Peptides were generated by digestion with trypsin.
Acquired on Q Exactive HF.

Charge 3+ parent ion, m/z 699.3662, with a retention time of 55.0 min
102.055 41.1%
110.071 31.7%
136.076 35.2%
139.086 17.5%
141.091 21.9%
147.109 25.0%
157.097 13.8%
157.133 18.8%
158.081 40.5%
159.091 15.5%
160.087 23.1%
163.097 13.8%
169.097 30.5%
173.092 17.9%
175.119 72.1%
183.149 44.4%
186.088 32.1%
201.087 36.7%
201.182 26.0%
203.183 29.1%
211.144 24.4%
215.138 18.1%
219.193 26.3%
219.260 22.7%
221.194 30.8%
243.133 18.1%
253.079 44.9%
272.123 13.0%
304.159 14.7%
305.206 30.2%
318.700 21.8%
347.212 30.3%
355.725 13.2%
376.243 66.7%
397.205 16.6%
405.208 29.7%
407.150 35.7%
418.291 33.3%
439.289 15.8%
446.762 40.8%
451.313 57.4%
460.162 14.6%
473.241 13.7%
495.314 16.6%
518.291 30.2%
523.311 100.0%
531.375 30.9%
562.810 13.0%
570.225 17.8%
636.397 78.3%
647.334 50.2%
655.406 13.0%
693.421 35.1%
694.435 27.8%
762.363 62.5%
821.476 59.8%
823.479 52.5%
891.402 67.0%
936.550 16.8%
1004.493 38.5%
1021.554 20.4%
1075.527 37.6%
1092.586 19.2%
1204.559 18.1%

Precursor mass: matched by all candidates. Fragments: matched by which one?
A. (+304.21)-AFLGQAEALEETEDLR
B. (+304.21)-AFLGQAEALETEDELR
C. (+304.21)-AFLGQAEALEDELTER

Answer: C ((+304.21)-AFLGQAEALEDELTER). Matches (b and y ions) = 13 for A, 13 for B and 17 for C.

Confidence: 0.99
Fragment annotation:
imm. E	102.055
internal AE-CO	173.092
y1	175.119
internal GQ	186.088
internal AE	201.087
internal LT	215.138
internal LE	243.133
internal AEA	272.123
y2	304.159
b1	376.243
y3	405.208
a2	495.314
y4	518.291
b2	523.311
b3	636.397
y5	647.334
b4	693.421
y6	762.363
b5	821.476
y7	891.402
y8	1004.493
b7	1021.554
y9	1075.527
b8	1092.586
y10	1204.559